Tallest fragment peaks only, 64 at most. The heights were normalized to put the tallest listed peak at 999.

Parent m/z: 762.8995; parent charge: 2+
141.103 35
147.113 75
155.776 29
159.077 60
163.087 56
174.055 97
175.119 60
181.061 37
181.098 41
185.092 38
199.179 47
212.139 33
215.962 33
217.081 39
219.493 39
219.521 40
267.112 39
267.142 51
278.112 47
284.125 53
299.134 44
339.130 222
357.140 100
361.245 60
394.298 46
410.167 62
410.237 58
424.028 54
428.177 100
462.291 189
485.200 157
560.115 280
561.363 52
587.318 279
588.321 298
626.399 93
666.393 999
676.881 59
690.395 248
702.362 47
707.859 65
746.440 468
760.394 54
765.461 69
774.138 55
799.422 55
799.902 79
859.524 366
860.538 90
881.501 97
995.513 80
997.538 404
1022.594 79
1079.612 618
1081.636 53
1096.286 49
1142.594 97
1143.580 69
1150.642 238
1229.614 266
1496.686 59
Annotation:
147.113: y1 +K
361.245: y3 +TI
462.291: y4 +T
561.363: y5 +V
746.440: y7 +GQ
859.524: y8 +L
1022.594: y9 +Y
1079.612: y10 +G
1150.642: y11 +A
217.081: b2 +ES
357.140: b4-H2O
428.177: b5-H2O
485.200: b6-H2O
ID: ESGTAGYLGQVTTIK
Confidence: 99%
Mods: none | Share of listed intensity explained: 33% | Bonds covered: 10 of 14 | From protein: SUMO-activating enzyme subunit 2 (UBA2, Q9UBT2) | Position in protein: 138-152 | Species: Homo sapiens | Stretches of unproven order: E1-S2, G3-T4, G9-Q10, T13-I14

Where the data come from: Organism: Homo sapiens. Note that fragmentation was by HCD.